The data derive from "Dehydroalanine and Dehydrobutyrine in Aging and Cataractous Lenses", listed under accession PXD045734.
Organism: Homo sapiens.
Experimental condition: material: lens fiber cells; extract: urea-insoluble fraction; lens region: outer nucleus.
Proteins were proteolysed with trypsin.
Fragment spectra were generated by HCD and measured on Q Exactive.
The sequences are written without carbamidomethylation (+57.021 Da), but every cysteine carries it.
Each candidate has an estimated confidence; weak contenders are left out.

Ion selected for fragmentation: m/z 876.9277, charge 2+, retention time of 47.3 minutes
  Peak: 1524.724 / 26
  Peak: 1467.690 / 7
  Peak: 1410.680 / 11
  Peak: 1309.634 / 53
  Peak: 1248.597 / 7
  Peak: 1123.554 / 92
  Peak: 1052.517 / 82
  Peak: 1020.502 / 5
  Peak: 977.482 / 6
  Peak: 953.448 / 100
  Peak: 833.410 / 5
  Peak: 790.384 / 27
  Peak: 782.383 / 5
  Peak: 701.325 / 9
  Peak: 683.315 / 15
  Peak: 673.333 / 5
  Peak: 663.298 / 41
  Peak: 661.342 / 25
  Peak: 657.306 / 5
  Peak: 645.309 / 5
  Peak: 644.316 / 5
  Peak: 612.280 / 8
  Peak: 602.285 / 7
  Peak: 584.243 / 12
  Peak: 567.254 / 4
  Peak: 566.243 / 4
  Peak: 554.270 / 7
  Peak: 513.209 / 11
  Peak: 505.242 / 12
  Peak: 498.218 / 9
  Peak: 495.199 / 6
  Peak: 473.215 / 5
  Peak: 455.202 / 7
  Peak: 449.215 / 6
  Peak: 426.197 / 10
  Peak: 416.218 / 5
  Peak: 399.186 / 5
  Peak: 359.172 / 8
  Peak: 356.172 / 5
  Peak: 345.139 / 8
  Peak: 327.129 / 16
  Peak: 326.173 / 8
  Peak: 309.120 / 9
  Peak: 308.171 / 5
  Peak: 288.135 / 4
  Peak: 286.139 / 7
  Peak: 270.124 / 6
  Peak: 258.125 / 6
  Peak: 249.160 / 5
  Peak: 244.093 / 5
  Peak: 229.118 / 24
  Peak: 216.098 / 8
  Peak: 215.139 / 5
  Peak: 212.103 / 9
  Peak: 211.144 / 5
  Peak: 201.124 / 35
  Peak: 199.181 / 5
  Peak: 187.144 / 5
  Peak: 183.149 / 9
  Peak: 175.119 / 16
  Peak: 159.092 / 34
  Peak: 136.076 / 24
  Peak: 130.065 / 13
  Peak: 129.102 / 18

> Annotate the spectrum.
{"y5": 505.242, "y6": 661.342, "y7": 790.384, "y8": 953.448, "y9": 1052.517, "y10": 1123.554, "y11": 1309.634, "y12": 1410.680, "y13": 1467.690, "y14": 1524.724, "b2": 229.118, "b3": 286.139, "b7": 701.325, "b11": 1248.597, "b12^2+": 673.333, "y6-NH3": 644.316, "b5-H2O": 426.197, "b6-H2O": 612.280, "b7-H2O": 683.315, "b8-H2O": 782.383, "a2": 201.124, "int. PN": 212.103, "int. GGT": 216.098, "int. EGG": 244.093, "int. WA": 258.125, "int. TW-H2O": 270.124, "int. TW": 288.135, "int. EGGT": 345.139, "int. TWA": 359.172, "int. YER": 449.215, "immonium Y": 136.076, "immonium W": 159.092}

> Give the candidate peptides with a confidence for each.
VEGGTWAVYERPNFAG [confident, 99%]

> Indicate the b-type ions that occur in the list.
b2, b3, b7, b11 and b12.

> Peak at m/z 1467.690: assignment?
m/z 1467.690: y13, the last 13 residues (GTWAVYERPNFAG), charge 1+.

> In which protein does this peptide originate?
Gamma-crystallin S (CRYGS, P22914), residues 42 to 57.

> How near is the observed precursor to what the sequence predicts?
The m/z calculates to 876.9206, so the error is +8.0 ppm.